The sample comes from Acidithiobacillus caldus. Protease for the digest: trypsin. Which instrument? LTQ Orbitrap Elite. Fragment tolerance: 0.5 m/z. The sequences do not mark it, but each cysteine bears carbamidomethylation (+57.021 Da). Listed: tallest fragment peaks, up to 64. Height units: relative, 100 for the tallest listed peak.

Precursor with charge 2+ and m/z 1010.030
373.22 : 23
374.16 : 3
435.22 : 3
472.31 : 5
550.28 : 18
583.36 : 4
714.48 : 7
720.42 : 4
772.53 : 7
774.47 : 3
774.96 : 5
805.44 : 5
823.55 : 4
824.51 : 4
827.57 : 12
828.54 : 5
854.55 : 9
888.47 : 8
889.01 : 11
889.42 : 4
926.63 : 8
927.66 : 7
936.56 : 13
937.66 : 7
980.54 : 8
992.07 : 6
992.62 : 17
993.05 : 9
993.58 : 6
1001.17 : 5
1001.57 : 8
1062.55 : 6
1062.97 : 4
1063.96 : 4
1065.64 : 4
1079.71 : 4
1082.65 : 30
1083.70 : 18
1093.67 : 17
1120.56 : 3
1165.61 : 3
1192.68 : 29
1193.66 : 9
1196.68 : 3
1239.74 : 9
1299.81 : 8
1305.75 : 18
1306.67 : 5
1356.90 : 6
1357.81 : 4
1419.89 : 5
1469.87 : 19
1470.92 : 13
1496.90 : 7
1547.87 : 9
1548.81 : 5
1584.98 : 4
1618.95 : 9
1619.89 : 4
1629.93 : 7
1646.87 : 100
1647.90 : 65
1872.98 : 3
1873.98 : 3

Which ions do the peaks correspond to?
b14 1646.87, b14 13C 1647.90, b10 1192.68, y3 373.22, y13 1469.87, b11 1305.75, b4 550.28, b9 1093.67, y13 13C 1470.92, y7 827.57, b10 13C 1193.66, b13 1547.87, a14 1618.95, y11 1299.81, y8 926.63, b8 980.54, y6 714.48, b14-NH3 1629.93, y12 1356.90, prec-H2O++ 1001.17, y4 472.31, b11 13C 1306.67, b12 1419.89, y7 13C 828.54, b13 13C 1548.81, b6 720.42, a9 1065.64, y14 1584.98, y5-NH3 583.36, y12 13C 1357.81, b3 435.22, b16 13C 1873.98, b13++ 774.47, y3 13C 374.16, b16 1872.98

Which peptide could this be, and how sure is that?
YRDDLGPYLVLNQVPEK
Chance of being right: 99%

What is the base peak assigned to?
The m/z 1646.87 peak is b14, meaning the first 14 residues (YRDDLGPYLVLNQV), charge 1+.

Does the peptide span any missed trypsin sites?
1; cleavage was missed after R2.

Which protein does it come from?
Outer membrane protein assembly factor BamC (BAE27_00715, A0A1E7YVW8), residues 251 to 267.

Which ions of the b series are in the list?
b3, b4, b6, b8, b9, b10, b11, b12, b13, b14 and b16.